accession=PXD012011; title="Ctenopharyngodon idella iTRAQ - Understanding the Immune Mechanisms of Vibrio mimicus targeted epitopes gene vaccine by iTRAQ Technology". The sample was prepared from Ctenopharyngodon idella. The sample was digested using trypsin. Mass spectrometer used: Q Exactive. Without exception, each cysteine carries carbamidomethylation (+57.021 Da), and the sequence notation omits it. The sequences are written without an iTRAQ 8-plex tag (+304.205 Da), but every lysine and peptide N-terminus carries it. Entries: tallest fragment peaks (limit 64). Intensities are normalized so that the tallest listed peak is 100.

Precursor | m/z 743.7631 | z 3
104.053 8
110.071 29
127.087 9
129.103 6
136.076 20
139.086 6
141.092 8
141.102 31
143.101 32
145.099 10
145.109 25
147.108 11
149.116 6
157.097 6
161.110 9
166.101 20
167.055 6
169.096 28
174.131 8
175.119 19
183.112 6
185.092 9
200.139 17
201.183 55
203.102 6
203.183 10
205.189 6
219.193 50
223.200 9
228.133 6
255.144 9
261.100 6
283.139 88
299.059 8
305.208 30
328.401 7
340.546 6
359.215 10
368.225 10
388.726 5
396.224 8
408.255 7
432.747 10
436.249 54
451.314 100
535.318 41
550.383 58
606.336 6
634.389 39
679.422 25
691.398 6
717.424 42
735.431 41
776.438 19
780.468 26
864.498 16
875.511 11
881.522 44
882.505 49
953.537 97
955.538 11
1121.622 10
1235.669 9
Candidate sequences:
  MVVTFAPANITTEVK	confident, 99%
Mods: only the fixed ones
Intensity explained: 65%
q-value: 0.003
Protein: Elongation factor 1-alpha (EF-1a, F8QMS8)
Location: 263-277
Species: Ctenopharyngodon idella
Neutral mass: 2228.267 Da
Labelled peaks: 104.05 imm M, 141.10 int. AP-CO, 169.10 int. AP, 185.09 int. TT-H2O, 200.14 int. NI-CO, 203.10 int. TT, 228.13 int. NI, 283.14 int. PAN, 305.21 intact tag, 396.22 int. PANI, 408.26 a1, 432.75 y5-NH3 2+, 436.25 b1, 451.31 y1, 535.32 b2, 550.38 y2, 634.39 b3, 679.42 y3, 717.42 b4-H2O, 735.43 b4, 780.47 y4, 864.50 b5-H2O, 881.52 y5, 882.51 b5, 953.54 b6, 1121.62 b8, 1235.67 b9